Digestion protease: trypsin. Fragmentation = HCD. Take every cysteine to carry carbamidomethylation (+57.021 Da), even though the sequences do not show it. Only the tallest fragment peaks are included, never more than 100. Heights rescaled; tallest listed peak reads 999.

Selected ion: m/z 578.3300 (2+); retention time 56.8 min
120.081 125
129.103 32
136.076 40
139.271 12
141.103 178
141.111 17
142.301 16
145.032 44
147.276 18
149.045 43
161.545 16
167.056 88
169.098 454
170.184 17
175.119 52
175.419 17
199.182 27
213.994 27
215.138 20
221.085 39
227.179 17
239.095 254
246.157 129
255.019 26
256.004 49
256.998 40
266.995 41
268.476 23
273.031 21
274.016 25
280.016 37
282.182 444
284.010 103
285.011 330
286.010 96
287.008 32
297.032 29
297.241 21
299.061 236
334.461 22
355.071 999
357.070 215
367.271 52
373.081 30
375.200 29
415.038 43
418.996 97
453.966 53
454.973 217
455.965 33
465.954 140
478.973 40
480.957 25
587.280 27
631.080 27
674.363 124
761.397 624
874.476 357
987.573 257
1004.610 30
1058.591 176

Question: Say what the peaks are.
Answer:
ion	m/z
y1 +R	175.119
y2 +A	246.157
y3 +E	375.200
y5 +WL	674.363
y6 +S	761.397
y7 +I	874.476
y8 +L	987.573
b2 +PA	169.098
b3 +L	282.182
a2	141.103

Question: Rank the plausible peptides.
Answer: PALISWLEAR
How sure: confident

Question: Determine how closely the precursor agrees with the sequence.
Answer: The mass error is +0.6 ppm, as the calculated m/z is 578.3297.